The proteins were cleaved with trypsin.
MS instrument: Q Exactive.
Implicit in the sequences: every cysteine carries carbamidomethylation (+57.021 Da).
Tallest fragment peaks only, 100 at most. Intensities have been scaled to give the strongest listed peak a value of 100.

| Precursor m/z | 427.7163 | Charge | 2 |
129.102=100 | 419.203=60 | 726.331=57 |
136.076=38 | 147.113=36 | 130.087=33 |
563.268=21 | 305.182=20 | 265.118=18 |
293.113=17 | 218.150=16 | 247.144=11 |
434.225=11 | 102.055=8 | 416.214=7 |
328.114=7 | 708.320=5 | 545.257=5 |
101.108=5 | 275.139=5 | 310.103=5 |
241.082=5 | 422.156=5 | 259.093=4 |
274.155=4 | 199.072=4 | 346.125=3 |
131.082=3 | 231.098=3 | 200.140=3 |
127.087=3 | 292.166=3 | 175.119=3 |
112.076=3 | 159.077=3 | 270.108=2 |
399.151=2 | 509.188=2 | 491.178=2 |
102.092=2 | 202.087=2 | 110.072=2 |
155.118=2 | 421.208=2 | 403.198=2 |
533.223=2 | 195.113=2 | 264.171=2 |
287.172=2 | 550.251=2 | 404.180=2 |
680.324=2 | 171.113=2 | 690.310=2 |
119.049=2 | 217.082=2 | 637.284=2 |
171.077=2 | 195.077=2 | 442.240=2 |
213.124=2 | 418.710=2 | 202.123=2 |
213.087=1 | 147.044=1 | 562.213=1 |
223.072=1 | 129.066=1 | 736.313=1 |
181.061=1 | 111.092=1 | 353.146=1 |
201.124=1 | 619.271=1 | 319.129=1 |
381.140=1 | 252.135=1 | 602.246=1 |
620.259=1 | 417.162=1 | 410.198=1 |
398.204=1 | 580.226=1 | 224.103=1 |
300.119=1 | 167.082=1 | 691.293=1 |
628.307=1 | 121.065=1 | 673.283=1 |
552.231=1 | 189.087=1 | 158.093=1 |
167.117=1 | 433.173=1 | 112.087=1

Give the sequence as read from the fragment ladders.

Precursor: m/z 427.7163; charge: 2+; neutral mass: 853.418 Da.

y series | from C-terminus | start H2O + H+ (19.018):
y1 147.113: +128.095 = K
y2 218.150: +71.037 = A
y3 305.182: +87.032 = S
y4 434.225: +129.043 = E
y5 563.268: +129.043 = E
y6 726.331: +163.063 = Y
Remainder from the last y ion to MH+: 128.09 = K

b series (read from the N-terminus; start 1.007, a proton):
b2 292.166: +291.159 = perhaps K + Y (order unknown)
b3 421.208: +129.042 = E
b4 550.251: +129.043 = E
b5 637.284: +87.033 = S
b6 708.320: +71.036 = A
From the end of the b ladder to the whole peptide (MH+, less water): 128.09 = K

The peptide comes out as KYEESAK, calculated mass 853.418 Da.

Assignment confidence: 0.99
Annotated peaks: {"101.11": "a1", "102.06": "Imm-E", "129.10": "y1-H2O", "130.09": "y1-NH3", "131.08": "internal SA-CO", "136.08": "Imm-Y", "147.11": "y1", "159.08": "internal SA", "189.09": "internal ES-CO", "199.07": "internal ES-H2O", "200.14": "y2-H2O", "201.12": "y2-NH3", "217.08": "internal ES", "218.15": "y2", "231.10": "internal EE-CO", "241.08": "internal EE-H2O", "259.09": "internal EE", "264.17": "a2", "265.12": "internal YE-CO", "274.16": "b2-H2O", "275.14": "b2-NH3", "287.17": "y3-H2O", "292.17": "b2", "293.11": "internal YE", "305.18": "y3", "328.11": "internal EES-H2O", "346.13": "internal EES", "403.20": "b3-H2O", "404.18": "b3-NH3", "416.21": "y4-H2O", "417.16": "internal EESA", "418.71": "precursor-H2O^2", "419.20": "precursor-NH3^2", "421.21": "b3", "422.16": "internal YEE", "434.23": "y4", "509.19": "internal YEES", "533.22": "b4-NH3", "545.26": "y5-H2O", "550.25": "b4", "563.27": "y5", "619.27": "b5-H2O", "620.26": "b5-NH3", "637.28": "b5", "680.32": "a6", "690.31": "b6-H2O", "691.29": "b6-NH3", "708.32": "b6", "726.33": "y6"}